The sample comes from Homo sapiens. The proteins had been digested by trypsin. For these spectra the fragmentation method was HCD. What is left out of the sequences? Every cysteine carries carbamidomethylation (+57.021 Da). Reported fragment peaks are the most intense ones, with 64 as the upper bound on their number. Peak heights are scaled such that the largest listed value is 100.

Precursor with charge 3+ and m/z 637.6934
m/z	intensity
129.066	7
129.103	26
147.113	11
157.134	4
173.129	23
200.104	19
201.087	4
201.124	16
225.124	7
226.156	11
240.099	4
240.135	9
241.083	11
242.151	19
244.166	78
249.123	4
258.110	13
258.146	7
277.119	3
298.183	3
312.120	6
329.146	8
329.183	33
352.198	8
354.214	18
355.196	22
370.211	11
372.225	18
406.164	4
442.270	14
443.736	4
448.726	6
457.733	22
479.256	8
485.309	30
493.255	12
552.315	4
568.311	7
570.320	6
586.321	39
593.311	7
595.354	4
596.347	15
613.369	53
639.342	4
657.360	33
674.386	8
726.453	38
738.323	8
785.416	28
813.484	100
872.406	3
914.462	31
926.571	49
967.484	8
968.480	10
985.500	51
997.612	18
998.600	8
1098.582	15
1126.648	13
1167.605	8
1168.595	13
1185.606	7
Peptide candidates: {"KESLGAAQEALSIQLQPK": 0.99}
Modifications: none | Monoisotopic mass: 1910.0473 Da | Explained intensity: 91% | Protein: Zinc finger protein 232 (ZNF232, Q9UNY5) | Taxon: Homo sapiens | Residues the ladder does not order: K1-E2, S3-A6
Matched peaks: 129.066 int(GA), 129.103 y1-H2O+, 147.113 y1+, 173.129 int(SL-CO), 200.104 int(AQ), 201.087 int(EA), 201.124 int(SL), 226.156 y2-H2O+, 240.099 int(QE-H2O), 240.135 b2-H2O+, 242.151 int(IQ), 244.166 y2+, 258.110 int(QE), 258.146 b2+, 329.146 int(AQE), 329.183 b7++, 354.214 y3-H2O+, 355.196 y3-NH3+, 370.211 int(QLQ), 372.225 y3+, 442.270 int(LSIQ), 448.726 b9-H2O++, 457.733 b9++, 485.309 y4+, 493.255 b10++, 568.311 b6-H2O+, 586.321 b6+, 593.311 b12++, 596.347 y5-NH3+, 613.369 y5+, 639.342 b7-H2O+, 657.360 b7+, 726.453 y6+, 785.416 b8+, 813.484 y7+, 914.462 b9+, 926.571 y8+, 967.484 b10-H2O+, 968.480 b10-NH3+, 985.500 b10+, 997.612 y9+, 1098.582 b11+, 1126.648 y10+, 1167.605 b12-H2O+, 1168.595 b12-NH3+, 1185.606 b12+